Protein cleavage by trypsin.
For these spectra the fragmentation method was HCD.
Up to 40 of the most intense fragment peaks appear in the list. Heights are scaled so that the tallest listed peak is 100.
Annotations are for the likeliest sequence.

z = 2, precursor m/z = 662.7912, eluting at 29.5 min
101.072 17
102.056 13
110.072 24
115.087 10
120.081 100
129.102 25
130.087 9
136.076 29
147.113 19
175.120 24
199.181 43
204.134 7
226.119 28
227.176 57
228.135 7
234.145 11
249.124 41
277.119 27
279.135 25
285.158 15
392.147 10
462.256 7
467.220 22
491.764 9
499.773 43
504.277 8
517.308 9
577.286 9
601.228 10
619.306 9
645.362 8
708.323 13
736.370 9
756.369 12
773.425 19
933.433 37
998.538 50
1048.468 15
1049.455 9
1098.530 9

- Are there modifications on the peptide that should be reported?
  Modifications to report: none.

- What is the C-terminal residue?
  K (lysine).

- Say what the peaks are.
  immonium Q at 101.072, immonium E at 102.056, immonium F at 120.081, y1-H2O at 129.102, y1-NH3 at 130.087, y1 at 147.113, y2 at 234.145, a2 at 249.124, b2 at 277.119, b3 at 392.147, y4 at 462.256, y8++ at 467.220, y5 at 577.286, int PQMDE at 601.228, y6 at 708.323, y8 at 933.433, y9 at 1048.468

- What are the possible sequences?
  FEDPQMDEVSK
Match probability: 0.99